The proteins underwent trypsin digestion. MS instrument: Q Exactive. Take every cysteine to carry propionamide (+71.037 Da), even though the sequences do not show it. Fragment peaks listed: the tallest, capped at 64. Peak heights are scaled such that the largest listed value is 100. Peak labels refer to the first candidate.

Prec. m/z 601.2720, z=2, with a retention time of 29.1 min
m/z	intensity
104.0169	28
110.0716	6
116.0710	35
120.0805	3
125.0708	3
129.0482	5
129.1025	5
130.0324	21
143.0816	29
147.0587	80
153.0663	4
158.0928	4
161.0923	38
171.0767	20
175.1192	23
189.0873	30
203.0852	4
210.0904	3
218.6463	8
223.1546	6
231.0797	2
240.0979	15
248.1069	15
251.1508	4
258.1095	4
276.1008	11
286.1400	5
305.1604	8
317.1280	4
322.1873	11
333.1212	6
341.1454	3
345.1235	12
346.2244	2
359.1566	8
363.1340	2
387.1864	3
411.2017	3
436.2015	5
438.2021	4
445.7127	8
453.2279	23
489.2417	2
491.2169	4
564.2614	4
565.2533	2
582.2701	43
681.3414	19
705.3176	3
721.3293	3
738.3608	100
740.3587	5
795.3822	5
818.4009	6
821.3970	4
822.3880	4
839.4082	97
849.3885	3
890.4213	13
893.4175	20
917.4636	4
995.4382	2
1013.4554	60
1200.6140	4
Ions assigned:
738.3608  y(6)
839.4082  y(7)
1013.4554  y(8)
582.2701  y(4)
161.0923  a(2)
189.0873  b(2)
453.2279  y(3)
175.1192  y(1)
171.0767  b(2)-H2O
681.3414  y(5)
248.1069  TC-CO internal
345.1235  b(3)-H2O
322.1873  y(2)
276.1008  TC internal
305.1604  y(2)-NH3
333.1212  CTG internal
436.2015  y(3)-NH3
286.1400  GVE internal
822.3880  y(7)-NH3
564.2614  y(4)-H2O
821.3970  y(7)-H2O
158.0928  y(1)-NH3
721.3293  y(6)-NH3
387.1864  TGVE internal
411.2017  y(7)-H2O 2+
120.0805  imm. F
995.4382  y(8)-H2O
363.1340  b(3)
Match: STCTGVEMFR (0.99)
Molecular formula: C49H80N14O17S2 | Theoretical neutral mass: 1200.5267 Da | Precursor error: +2.3 ppm | Matched intensity: 61% | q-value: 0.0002 | Observed mass: 1200.529 Da | Residues whose order the peaks leave open: S1-T2